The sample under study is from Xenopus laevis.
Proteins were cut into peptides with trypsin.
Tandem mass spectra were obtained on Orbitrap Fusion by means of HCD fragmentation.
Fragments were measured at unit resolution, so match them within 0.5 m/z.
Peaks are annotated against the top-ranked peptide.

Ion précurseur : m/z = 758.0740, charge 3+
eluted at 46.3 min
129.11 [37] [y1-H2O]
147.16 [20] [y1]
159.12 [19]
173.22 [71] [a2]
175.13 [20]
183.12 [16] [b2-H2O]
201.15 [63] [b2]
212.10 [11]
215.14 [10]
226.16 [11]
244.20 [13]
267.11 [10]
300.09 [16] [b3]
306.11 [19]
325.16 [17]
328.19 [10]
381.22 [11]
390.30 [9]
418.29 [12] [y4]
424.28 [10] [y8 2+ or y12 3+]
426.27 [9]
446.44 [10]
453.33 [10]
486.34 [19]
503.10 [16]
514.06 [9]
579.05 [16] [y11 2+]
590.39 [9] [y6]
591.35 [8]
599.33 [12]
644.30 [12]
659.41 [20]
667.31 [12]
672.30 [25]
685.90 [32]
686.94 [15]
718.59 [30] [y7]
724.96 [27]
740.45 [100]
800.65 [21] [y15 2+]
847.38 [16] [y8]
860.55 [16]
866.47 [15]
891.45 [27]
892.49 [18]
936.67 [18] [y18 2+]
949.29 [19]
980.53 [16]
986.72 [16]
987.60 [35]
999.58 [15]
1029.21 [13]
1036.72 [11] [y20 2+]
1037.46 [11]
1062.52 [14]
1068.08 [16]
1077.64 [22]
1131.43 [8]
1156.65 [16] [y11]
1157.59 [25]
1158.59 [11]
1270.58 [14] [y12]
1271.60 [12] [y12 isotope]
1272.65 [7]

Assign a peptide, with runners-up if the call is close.
TVVTGSQESLNPLVEKGDASIK 0.99

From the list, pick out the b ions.
b2 and b3.

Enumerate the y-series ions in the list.
y1, y4, y6, y7, y8, y11, y12, y15, y18 and y20.